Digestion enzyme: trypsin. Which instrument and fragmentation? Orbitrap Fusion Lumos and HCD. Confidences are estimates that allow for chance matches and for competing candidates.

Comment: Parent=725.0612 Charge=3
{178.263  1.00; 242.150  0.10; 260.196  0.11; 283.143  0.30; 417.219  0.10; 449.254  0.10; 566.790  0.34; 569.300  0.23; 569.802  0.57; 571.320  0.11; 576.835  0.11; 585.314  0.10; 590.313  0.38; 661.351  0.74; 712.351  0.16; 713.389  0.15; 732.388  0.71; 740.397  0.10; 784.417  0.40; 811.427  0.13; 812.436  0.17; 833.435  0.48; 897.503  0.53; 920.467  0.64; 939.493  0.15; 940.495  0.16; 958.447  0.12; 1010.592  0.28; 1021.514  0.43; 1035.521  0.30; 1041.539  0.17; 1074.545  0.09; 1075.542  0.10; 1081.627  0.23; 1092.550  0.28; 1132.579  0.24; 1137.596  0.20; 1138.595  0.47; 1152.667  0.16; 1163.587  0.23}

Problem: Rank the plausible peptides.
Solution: {"VKDELQALLAATSTAASQDIK": "99%"}

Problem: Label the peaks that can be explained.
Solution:
242.15: internal LQ
260.20: y2+
417.22: y8++
449.25: b8++
576.84: b11++
590.31: y5+
661.35: y6+
732.39: y7+
784.42: b7+
833.44: y8+
897.50: b8+
920.47: y9+
1010.59: b9+
1021.51: y10+
1074.55: y11-H2O+
1075.54: y11-H2O+ iso1
1081.63: b10+
1092.55: y11+
1152.67: b11+
1163.59: y12+

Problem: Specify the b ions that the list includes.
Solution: b7, b8, b9, b10 and b11.

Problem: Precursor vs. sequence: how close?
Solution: Against the calculated m/z of 725.0619, the error is -0.9 ppm.

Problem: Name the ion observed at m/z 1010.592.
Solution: The ion b9+ accounts for m/z 1010.592: the first 9 residues (VKDELQALL), charge 1+.

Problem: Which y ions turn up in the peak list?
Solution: y2, y5, y6, y7, y8, y9, y10, y11 and y12.